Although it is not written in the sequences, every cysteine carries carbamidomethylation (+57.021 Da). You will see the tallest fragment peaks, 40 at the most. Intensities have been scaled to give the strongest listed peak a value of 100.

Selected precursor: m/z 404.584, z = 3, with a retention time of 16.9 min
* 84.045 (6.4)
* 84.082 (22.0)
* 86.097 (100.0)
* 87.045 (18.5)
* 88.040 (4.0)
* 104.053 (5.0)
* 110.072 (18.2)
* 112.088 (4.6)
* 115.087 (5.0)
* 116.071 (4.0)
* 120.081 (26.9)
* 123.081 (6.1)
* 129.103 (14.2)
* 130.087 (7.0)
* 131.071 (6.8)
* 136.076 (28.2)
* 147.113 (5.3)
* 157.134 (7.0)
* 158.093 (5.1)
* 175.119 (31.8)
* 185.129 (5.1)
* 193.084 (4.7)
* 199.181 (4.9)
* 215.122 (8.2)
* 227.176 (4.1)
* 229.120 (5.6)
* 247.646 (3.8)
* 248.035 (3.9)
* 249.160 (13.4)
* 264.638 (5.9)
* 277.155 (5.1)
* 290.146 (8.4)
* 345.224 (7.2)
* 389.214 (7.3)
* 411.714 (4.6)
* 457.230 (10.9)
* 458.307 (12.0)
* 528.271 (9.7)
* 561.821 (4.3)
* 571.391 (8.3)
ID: RYHALLLVAR [very strong, 99%]
Calculated monoisotopic mass: 1210.7299 Da
Intensity explained: 58%
Bonds covered: 6 of 9
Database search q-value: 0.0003
Neutral mass: 1210.730 Da
Order not fixed by the main ion series: R1-H3, V8-A9
Peak identities: imm. L/I at 86.097, imm. H at 110.072, imm. R-NH3 at 112.088, imm. Y at 136.076, int AL-CO at 157.134, y1-NH3+ at 158.093, y1+ at 175.119, int AL at 185.129, int LL-CO at 199.181, int LL at 227.176, b3++ at 229.120, b4++ at 264.638, y3+ at 345.224, b3+ at 457.230, y4+ at 458.307, b4+ at 528.271, y5+ at 571.391

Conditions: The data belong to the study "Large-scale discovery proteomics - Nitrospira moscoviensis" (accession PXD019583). Source organism: Nitrospira moscoviensis. Sample conditions: strain: M-1; genome: NZ_CP011801.1; material: cells; medium: NOB mineral salts medium with nitrite; setting: membrane bioreactor, steady state; extract: membrane protein fraction (DDM solubilised). Digestion enzyme: trypsin. The mass spectrometer used for acquisition was Q Exactive.